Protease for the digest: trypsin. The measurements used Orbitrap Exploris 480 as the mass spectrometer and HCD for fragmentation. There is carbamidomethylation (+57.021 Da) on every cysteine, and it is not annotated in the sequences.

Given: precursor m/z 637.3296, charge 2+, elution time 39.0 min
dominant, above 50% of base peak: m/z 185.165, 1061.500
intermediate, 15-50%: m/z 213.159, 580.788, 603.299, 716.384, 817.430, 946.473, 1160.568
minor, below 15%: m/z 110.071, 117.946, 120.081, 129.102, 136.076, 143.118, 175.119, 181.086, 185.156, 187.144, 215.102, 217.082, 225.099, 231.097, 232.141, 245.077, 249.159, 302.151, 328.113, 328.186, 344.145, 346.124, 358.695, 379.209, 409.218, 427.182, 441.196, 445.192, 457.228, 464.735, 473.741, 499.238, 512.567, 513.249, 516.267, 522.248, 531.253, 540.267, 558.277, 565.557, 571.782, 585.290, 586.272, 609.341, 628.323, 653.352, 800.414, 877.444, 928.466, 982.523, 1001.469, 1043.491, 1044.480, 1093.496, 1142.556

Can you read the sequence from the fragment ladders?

Converting the precursor at m/z 637.3296 (2+) to neutral mass gives 1272.645 Da.

y series (read from the C-terminus; start 19.018, water plus a proton):
y1 175.119: +156.101 = R
y2 232.141: +57.022 = G
y3 379.209: +147.068 = F
y4 516.267: +137.058 = H
y5 603.299: +87.032 = S
y6 716.384: +113.085 = L/I
y7 817.430: +101.046 = T
y8 946.473: +129.043 = E
y9 1061.500: +115.027 = D
y10 1160.568: +99.068 = V
The gap from the last y ion to the whole peptide (MH+) is 113.08, which corresponds to L/I

Reading the b ions from the N-terminus, with a proton (1.007) as the start:
b2 213.159: +212.152 = a gap consistent with L/I + V
b3 328.186: +115.027 = D
b4 457.228: +129.042 = E
b5 558.277: +101.049 = T

The sequence assigned to this spectrum is IVDETISHFGR, and its computed mass is 1272.646 Da. The ladders do not distinguish L from I.

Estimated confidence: 99%
Peak annotations:
ion	m/z
y1	175.12
y2	232.14
y3	379.21
y4	516.27
y5	603.30
y5²⁺	302.15
y6	716.38
y6²⁺	358.70
y7	817.43
y7²⁺	409.22
y8	946.47
y8²⁺	473.74
y9	1061.50
y9²⁺	531.25
y10	1160.57
y10²⁺	580.79
b2	213.16
b3	328.19
b4	457.23
b5	558.28
y4-NH3	499.24
y5-H2O	585.29
y5-NH3	586.27
y8-H2O	928.47
y8-H2O²⁺	464.74
y9-H2O	1043.49
y9-NH3	1044.48
y9-H2O²⁺	522.25
y10-H2O	1142.56
y10-H2O²⁺	571.78
b5-H2O	540.27
b6-H2O	653.35
b8-H2O	877.44
a2	185.17
parent-H2O²⁺	628.32
internal VD	215.10
internal DE-CO	217.08
internal SH	225.10
internal ET	231.10
internal DE	245.08
internal DET-H2O	328.11
internal VDE	344.15
internal DET	346.12
internal VDET	445.19
imm. H	110.07
imm. F	120.08